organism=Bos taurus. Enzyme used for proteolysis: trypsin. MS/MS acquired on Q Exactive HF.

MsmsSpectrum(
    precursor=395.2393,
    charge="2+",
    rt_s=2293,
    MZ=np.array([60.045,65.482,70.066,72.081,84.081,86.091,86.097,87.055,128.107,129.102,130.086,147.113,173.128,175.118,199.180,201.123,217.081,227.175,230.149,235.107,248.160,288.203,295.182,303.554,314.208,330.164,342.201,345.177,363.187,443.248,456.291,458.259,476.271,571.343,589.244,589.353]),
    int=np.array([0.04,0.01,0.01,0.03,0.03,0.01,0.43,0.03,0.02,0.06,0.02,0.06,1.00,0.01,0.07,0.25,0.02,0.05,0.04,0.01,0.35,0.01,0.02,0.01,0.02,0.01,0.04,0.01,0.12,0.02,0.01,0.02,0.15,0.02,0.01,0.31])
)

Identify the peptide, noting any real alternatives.
* SLILDTK | 0.95

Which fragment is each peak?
{"147.11": "y1+", "248.16": "y2+", "363.19": "y3+", "476.27": "y4+", "589.35": "y5+", "295.18": "y5++", "201.12": "b2+", "314.21": "b3+", "129.10": "y1-H2O+", "130.09": "y1-NH3+", "230.15": "y2-H2O+", "345.18": "y3-H2O+", "458.26": "y4-H2O+", "571.34": "y5-H2O+", "60.05": "a1+", "173.13": "a2+", "199.18": "internal-LI-CO", "217.08": "internal-DT", "227.18": "internal-LI", "330.16": "internal-LDT", "342.20": "internal-ILD", "443.25": "internal-ILDT", "84.08": "imm. K-NH3", "86.10": "imm. L/I"}

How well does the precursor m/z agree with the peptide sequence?
Calculated m/z: 395.2395; error: -0.4 ppm.

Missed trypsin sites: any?
No, none.

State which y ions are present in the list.
y1, y2, y3, y4 and y5.

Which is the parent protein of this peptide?
Leukotriene A-4 hydrolase (LTA4H, Q3SZH7), residues 52 to 58.